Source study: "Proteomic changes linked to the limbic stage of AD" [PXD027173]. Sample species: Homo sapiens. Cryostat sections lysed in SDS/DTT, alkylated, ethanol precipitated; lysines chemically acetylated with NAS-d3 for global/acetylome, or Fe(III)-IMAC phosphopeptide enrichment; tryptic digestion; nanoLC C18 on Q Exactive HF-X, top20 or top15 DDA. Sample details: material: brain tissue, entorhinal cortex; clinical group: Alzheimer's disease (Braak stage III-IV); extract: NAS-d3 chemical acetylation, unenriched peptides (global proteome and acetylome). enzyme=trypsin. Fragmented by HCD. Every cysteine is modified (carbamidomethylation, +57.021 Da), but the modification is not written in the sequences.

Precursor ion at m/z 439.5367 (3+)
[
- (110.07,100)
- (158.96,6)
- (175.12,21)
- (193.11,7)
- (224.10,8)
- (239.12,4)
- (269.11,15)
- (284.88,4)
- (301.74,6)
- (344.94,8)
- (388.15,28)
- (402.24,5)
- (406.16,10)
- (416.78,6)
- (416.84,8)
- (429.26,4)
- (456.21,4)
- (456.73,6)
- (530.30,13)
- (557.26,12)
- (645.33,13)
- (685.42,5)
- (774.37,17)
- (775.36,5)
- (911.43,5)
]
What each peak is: 175.12 = y1+ +R, 402.24 = y3+ +QV, 530.30 = y4+ +Q, 645.33 = y5+ +D, 774.37 = y6+ +E, 911.43 = y7+ +H, 456.21 = y7++, 269.11 = b2+ +HM, 406.16 = b3+ +H, 388.15 = b3-H2O+, 110.07 = imm(H)
Best candidate: HMHHEDQQVR
Match confidence: 99%
Competing matches: nothing close
PTMs: none
Theoretical neutral mass: 1315.5840 Da
Error: +3.2 ppm
Intensity explained: 72%
Cleavages seen: 7 of 9
From protein: V-type proton ATPase subunit H (ATP6V1H, Q9UI12)
Residues: 440-449
Species: Homo sapiens
Observed mass: 1315.588 Da
Cleavage: one end was not made by the enzyme